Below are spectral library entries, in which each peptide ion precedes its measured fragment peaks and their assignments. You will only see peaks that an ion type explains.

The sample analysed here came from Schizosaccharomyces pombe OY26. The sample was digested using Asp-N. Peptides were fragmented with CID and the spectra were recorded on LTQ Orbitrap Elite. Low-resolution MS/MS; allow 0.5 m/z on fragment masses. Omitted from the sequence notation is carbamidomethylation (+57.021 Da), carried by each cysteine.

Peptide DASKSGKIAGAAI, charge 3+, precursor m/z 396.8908
BEGIN PEAKS
[132.05,84] y1+
[158.99,29] a2+
[186.97,45] b2+
[203.05,21] y2+
[493.69,92] b11++
[502.02,107] y11++
[515.23,57] y6+
[516.07,14] y6+ isotope
[520.30,199] b12-H2O++
[529.31,999] b12++
[656.26,30] b7-H2O+
END PEAKS
How sure: 0.99

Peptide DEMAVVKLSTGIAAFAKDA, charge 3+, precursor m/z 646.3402
BEGIN PEAKS
[205.18,87] y2+
[333.15,77] y3+
[404.23,167] y4+
[533.28,110] y5-H2O+
[546.30,110] b5+
[551.34,410] y5+
[552.51,100] y5+ isotope
[614.08,114] b12-H2O++
[616.84,186] b18+++
[693.55,465] y7+
[694.59,213] y7+ isotope
[696.40,234] y14++
[746.18,351] y15++
[767.63,169] b15++
[781.53,338] y16++
[794.12,92] b16-H2O++
[803.30,355] b16++
[847.26,289] y17++
[867.06,541] b17++
[886.55,94] b8+
[924.77,999] b18++
[1244.82,72] b12+
END PEAKS
How sure: 0.99